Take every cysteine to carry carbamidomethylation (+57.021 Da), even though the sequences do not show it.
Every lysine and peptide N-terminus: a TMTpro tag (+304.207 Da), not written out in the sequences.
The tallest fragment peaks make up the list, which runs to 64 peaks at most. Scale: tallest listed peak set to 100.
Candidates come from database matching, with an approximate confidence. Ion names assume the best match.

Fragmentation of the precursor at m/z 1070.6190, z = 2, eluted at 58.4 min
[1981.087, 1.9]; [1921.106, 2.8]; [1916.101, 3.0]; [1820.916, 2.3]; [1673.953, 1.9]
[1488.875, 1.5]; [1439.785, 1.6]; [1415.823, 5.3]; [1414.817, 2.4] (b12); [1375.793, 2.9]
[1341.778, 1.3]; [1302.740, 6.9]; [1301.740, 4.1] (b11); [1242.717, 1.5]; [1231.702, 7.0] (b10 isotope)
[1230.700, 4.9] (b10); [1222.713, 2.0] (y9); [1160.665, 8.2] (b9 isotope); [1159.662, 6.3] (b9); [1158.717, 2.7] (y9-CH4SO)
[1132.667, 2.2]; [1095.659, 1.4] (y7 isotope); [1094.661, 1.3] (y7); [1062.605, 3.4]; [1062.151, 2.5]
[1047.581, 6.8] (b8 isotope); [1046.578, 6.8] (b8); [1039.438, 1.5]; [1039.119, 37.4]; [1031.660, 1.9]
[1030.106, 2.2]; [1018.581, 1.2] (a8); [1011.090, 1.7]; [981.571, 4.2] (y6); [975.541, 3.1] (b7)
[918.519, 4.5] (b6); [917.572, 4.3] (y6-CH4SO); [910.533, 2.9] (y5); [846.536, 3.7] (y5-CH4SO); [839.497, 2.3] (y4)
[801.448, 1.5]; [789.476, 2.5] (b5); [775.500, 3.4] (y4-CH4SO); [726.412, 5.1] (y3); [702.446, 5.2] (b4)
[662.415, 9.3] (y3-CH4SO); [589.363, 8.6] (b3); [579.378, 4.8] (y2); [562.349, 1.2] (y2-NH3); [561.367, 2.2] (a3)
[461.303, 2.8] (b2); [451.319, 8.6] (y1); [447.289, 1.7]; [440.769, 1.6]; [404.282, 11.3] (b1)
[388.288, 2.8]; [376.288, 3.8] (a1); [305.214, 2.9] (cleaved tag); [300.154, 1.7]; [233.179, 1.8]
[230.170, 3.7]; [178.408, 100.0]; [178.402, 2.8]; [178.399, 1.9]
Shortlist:
1. VGQLSEGAIAAIM[+15.9949]QK 0.99
PTMs: oxidation on M13
Molecular formula: C81[13C]14H164N20[15N]4O28S
Calculated mass: 2139.2219 Da
Cleavages seen: 14 of 14
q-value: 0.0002
Protein: Replication protein A 70 kDa DNA-binding subunit (RPA1, P27694)
Organism: Homo sapiens
Residues the ladder does not order: none

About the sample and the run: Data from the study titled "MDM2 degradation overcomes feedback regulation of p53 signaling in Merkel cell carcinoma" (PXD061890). Source organism: Homo sapiens. The protease here was trypsin. Fragmentation: HCD; instrument: Orbitrap Fusion Lumos.